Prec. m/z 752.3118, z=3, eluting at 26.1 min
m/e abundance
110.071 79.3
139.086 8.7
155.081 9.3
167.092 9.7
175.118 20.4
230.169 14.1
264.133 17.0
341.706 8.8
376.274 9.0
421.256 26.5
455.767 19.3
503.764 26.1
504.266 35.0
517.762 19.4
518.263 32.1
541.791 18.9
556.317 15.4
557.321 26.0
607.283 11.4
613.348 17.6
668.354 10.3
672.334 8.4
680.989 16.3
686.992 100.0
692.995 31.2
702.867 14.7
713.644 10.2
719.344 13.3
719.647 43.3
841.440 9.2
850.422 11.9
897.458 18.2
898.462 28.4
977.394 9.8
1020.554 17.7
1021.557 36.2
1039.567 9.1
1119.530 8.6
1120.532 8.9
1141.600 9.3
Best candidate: (tmt)-ALVRGDS(ph)GDGT(ph)DDEMTAR, probable; or (tmt)-ALVRGDS(ph)GDGTDDEMT(ph)AR, outside chance
The fragments leave the site open.
Theoretical neutral mass: 2253.9177 Da
Precursor error: -1.8 ppm
Intensity explained: 20%
Backbone bonds with an ion: 3 of 17
Taxon: Danio rerio
Interpreted peaks (top candidate): {"719.647": "parent-H3PO4 3+", "421.256": "b6 2+", "175.118": "y1", "455.767": "b7-H3PO4 2+", "541.791": "b9-H3PO4 2+", "230.169": "whole tag", "607.283": "y5", "977.394": "y9-H3PO4"}

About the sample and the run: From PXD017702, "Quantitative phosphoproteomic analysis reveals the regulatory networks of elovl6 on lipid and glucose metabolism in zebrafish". Sampled organism(s): Danio rerio. Sample details: material: liver; extract: IMAC phosphopeptide enrichment; tmt mix: wild type and elovl6 knockout livers. Protease: trypsin. Precursors were fragmented using HCD; instrument: Q Exactive Plus.